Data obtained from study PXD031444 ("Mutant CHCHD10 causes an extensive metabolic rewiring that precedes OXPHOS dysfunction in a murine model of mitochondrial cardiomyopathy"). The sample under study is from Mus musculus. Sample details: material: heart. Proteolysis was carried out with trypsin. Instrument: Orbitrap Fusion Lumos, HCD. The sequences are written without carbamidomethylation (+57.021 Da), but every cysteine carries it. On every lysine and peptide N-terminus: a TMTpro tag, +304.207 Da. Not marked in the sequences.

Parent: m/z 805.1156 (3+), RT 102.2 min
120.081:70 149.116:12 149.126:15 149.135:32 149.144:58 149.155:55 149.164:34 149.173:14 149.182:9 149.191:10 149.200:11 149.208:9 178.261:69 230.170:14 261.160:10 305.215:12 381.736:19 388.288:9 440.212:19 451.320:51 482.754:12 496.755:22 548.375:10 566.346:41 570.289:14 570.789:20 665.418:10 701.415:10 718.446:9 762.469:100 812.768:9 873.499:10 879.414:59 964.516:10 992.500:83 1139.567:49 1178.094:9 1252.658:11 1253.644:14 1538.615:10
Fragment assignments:
mz,ion
451.320,y1 +K
566.346,y2 +D
665.418,y3 +V
762.469,y4 +P
381.736,y4++
879.414,b5
992.500,b6 +I
1139.567,b7 +F
1252.658,b8 +L
873.499,y5-NH3
261.160,int. IF
440.212,int. QPVD
120.081,Imm-F
305.215,cleaved tag
Proposed sequence: WSDEGIFLLASQPVDK
Confidence in the match: 99%
Formula: C99[13C]14H175N21[15N]4O32
Error: +2.6 ppm
Backbone bonds with an ion: 8 of 15
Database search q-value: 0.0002
Observed mass: 2412.325 Da
Residues whose order the peaks leave open: W1-G5, L9-Q12